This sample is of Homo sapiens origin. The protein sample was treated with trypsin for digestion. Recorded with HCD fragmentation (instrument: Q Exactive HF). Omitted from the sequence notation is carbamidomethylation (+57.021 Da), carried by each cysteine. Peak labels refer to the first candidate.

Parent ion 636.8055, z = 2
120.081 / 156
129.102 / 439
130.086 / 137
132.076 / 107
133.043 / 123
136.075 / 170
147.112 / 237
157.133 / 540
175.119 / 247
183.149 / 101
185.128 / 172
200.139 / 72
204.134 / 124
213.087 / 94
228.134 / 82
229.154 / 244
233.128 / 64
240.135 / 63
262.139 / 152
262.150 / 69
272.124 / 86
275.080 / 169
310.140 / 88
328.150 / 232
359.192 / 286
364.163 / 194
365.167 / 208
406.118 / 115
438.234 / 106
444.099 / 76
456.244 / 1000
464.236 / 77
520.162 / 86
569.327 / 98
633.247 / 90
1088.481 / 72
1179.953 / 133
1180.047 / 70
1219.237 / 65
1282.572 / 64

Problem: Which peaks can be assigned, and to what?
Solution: y1 +K 147.112; y2 +D 262.139; y3 +P 359.192; y4 +P 456.244; y5 +L 569.327; y9 1088.481; b2 +AL 185.128; y1-H2O 129.102; y1-NH3 130.086; y4-H2O 438.234; a2 157.133; int(LN-CO) 200.139; int(PD) 213.087; int(LN) 228.134; int(NC) 275.080; int(PPD) 310.140; int(NCM) 406.118; int(NCMN) 520.162; C(cam) immonium 133.043

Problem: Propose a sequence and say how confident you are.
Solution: ALNCMNLPPDK
Posterior probability: 99%
Next best: none in contention

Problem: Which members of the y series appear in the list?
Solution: y1, y2, y3, y4, y5 and y9.

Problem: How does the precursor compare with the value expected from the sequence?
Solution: Against the calculated m/z of 636.8074, the error is -3.0 ppm.

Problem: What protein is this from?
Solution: Formin-like protein 1 (FMNL1, O95466), residues 42 to 52.